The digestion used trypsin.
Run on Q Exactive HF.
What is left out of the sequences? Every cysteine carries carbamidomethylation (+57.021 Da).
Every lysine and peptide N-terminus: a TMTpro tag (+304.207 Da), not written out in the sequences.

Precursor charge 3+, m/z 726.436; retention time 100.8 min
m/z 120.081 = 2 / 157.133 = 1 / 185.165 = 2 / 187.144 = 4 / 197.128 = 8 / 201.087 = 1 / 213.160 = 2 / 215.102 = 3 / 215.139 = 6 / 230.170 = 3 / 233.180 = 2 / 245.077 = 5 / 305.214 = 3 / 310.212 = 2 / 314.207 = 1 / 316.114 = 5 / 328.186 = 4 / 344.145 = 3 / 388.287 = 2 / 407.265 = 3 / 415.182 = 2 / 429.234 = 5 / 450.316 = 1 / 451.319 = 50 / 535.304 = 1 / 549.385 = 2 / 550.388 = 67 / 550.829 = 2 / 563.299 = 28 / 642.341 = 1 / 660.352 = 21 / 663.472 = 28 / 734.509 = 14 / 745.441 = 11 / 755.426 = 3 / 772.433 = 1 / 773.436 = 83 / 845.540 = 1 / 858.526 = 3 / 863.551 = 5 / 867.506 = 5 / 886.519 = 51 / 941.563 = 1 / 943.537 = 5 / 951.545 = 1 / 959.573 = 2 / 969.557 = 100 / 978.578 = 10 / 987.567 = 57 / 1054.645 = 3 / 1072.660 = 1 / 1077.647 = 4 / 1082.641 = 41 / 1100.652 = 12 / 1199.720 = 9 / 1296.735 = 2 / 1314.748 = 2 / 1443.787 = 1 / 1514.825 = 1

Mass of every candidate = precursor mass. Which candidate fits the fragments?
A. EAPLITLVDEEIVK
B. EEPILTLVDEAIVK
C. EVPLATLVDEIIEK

Selected: B, EEPILTLVDEAIVK. Matched ions (b and y): 4 for A, 17 for B and 1 for C.

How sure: very high
Peak labels: {"internal LV-CO": 185.165, "internal LT-CO": 187.144, "internal LT-H2O": 197.128, "internal EA": 201.087, "internal LV": 213.160, "internal VD": 215.102, "internal LT": 215.139, "internal DE": 245.077, "intact tag": 305.214, "internal TLV": 314.207, "internal DEA": 316.114, "internal LVD": 328.186, "internal VDE": 344.145, "internal VDEA": 415.182, "internal TLVD": 429.234, "y(1)": 451.319, "a(2)": 535.304, "y(2)": 550.388, "b(2)": 563.299, "b(3)-H2O": 642.341, "b(3)": 660.352, "y(3)": 663.472, "y(4)": 734.509, "a(4)": 745.441, "b(4)-H2O": 755.426, "b(4)": 773.436, "y(5)-H2O": 845.540, "a(5)": 858.526, "y(5)": 863.551, "b(5)": 886.519, "a(6)": 959.573, "b(6)-H2O": 969.557, "y(6)": 978.578, "b(6)": 987.567, "a(7)": 1072.660, "y(7)": 1077.647, "b(7)-H2O": 1082.641, "b(7)": 1100.652, "b(8)": 1199.720, "b(9)-H2O": 1296.735, "b(9)": 1314.748, "b(10)": 1443.787, "b(11)": 1514.825}